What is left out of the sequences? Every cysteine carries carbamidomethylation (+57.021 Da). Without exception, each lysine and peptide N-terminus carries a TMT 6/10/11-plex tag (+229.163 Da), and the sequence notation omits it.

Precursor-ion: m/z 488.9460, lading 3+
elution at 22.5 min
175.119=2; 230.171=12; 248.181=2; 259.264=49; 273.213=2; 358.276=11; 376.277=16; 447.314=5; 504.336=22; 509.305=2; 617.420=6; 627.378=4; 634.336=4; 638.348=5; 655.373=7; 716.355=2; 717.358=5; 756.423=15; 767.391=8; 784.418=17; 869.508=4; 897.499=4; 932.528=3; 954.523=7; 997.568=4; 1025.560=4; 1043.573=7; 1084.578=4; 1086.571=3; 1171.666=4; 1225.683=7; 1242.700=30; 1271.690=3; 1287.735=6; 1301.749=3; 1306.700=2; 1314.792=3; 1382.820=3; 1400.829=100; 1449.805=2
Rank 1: RM[+15.9949]GEELGAK (0.99)
Modifications: oxidation on M2
Molecular formula: C56[13C]8H111N15[15N]2O19S
Intensity explained: 28%
Bond coverage: 5 of 8
From protein: DNA polymerase I (polA, O34996)
Residues: 506-514
Residues the ladder does not order: R1-M2, G3-E5
What each peak is: whole tag at 230.171, a1 at 358.276, y1 at 376.277, y2 at 447.314, y3 at 504.336, y4 at 617.420, b4-CH4SO at 655.373, b5-CH4SO at 784.418, b6-CH4SO at 897.499, y7 at 932.528, b7-CH4SO at 954.523, b8-CH4SO at 1025.560

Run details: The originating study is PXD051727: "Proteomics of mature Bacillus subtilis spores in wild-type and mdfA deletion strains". Organism of origin: Bacillus subtilis PY79. Experimental condition: strain: PY79; material: mature spores; extract: high pH reversed-phase peptide fraction; fraction: 3. The digest was prepared with trypsin. Acquisition was done on Orbitrap Fusion.